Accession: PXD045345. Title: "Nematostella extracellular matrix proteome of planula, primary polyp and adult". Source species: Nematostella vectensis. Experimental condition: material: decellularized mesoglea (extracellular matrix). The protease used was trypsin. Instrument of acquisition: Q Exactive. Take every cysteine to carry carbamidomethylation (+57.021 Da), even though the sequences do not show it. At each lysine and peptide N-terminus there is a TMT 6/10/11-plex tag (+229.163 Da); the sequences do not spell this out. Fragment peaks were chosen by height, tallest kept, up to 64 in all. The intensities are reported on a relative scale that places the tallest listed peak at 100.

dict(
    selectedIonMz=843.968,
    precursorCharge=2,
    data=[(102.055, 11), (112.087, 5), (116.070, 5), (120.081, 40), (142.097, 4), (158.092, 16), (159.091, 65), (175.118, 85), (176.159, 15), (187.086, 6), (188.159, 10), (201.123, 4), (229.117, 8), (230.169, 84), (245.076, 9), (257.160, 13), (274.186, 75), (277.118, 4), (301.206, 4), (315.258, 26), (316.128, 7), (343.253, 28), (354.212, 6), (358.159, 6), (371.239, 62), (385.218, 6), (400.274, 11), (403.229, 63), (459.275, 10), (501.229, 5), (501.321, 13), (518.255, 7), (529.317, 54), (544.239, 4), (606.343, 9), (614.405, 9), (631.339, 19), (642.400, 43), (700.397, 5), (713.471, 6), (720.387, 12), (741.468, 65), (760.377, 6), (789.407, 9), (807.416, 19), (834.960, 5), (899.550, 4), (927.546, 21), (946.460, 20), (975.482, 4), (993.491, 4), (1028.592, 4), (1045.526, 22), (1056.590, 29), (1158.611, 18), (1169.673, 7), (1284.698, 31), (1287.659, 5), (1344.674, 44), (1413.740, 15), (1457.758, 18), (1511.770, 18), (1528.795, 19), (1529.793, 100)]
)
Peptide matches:
* LGEIVWELDEVR: 0.99
Molecular formula: C74[13C]4H124N17[15N]O23
Species: Nematostella vectensis
Precursor neutral mass: 1685.921 Da
Matched peaks:
102.06  imm(E)
112.09  imm(R-NH3)
158.09  y1-NH3
159.09  imm(W)
175.12  y1
201.12  int LD-CO
229.12  int LD
230.17  intact tag
245.08  int DE
257.16  y2-NH3
274.19  y2
315.26  a1
316.13  int WE
343.25  b1
358.16  int ELD
385.22  y3-H2O
400.27  b2
403.23  y3
501.23  y4-NH3
501.32  a3
518.26  y4
529.32  b3
544.24  int WELD
614.41  a4
631.34  y5
642.40  b4
713.47  a5
741.47  b5
760.38  y6
834.96  precursor-H2O²⁺
899.55  a6
927.55  b6
946.46  y7
1028.59  a7
1045.53  y8
1056.59  b7
1158.61  y9
1169.67  b8
1284.70  b9
1287.66  y10
1344.67  y11
1413.74  b10